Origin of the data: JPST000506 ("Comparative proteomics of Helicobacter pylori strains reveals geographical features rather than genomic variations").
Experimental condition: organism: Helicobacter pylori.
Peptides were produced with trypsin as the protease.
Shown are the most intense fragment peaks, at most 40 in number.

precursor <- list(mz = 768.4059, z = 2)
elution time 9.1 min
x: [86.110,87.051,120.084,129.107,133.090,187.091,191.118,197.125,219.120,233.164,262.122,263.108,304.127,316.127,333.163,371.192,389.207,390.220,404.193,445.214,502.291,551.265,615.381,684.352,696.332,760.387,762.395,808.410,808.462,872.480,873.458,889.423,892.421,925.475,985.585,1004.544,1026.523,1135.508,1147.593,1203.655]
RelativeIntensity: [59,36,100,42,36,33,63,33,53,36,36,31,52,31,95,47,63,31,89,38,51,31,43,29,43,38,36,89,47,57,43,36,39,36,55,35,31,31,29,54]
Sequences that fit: {"AFNAFLEQLLNQK": 0.99}
Modifications: none | Molecular formula: C71H110N18O20 | Precursor mass error: -11.1 ppm | Order not shown by the fragments: A1-N3, E7-Q8, N11-K13
Matched peaks: 191.118 a2, 316.127 b3-NH3, 371.192 internal-LEQ, 389.207 y3, 404.193 b4, 502.291 y4, 551.265 b5, 615.381 y5, 872.480 y7, 985.585 y8, 1147.593 b10, 1203.655 y10